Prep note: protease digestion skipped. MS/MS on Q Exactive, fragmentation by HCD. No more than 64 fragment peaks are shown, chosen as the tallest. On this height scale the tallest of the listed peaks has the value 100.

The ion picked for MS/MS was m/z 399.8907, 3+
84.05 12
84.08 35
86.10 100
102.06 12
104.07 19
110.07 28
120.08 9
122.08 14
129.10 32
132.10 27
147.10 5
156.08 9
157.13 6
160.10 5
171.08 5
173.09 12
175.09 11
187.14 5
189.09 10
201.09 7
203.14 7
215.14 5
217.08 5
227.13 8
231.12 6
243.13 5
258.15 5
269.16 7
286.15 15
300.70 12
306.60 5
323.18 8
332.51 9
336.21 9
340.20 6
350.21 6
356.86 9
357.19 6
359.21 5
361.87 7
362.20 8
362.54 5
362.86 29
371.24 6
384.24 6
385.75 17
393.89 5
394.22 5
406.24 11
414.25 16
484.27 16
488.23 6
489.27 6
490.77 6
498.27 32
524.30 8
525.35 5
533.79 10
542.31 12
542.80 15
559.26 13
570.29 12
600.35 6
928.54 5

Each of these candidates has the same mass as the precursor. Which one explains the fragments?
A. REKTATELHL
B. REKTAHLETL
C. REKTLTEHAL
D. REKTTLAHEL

REKTLTEHAL, labeled C. How many b and y ions does each candidate match? 6 for A, 6 for B, 9 for C and 5 for D.

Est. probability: 0.99
Interpreted peaks:
- 132.10: y1
- 203.14: y2
- 340.20: y3
- 570.29: y5
- 286.15: b2
- 414.25: b3
- 258.15: b4^2
- 498.27: b8^2
- 533.79: b9^2
- 489.27: b8-18^2
- 393.89: precursor-18^3
- 394.22: precursor-17^3
- 84.05: E-18 immonium
- 84.08: K-17 immonium
- 86.10: L/I immonium
- 102.06: E immonium
- 110.07: H immonium